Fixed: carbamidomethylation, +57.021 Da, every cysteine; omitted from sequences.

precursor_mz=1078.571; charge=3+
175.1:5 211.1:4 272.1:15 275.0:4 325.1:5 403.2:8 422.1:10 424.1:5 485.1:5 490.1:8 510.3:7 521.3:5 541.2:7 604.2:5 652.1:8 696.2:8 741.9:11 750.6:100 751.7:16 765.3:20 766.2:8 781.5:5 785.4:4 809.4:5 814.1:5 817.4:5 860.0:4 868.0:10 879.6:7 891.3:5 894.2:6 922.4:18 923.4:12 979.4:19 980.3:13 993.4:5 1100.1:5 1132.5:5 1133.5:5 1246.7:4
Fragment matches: 175.1 y1; 272.1 y2; 403.2 y3; 765.3 y6; 979.4 y8; 490.1 y8++; 750.6 y13++; 485.1 b4; 696.2 b6; 809.4 b7; 922.4 b8; 510.3 b9++; 1132.5 b10; 868.0 b16++; 766.2 y6 iso1; 923.4 b8 iso1; 980.3 y8 iso1
Match: IFSHPNILPIIGACNSPPNLVTISQFMPR - high, 90%
Order not shown by the fragments: I1-H4, P5-N6, I11-S16, P17-V21, T22-I23, S24-F26

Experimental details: Species listed for the study: Drosophila melanogaster and Homo sapiens. Digestion: trypsin. Measured on Orbitrap Fusion. MS2 resolution: low (0.5 m/z tolerance).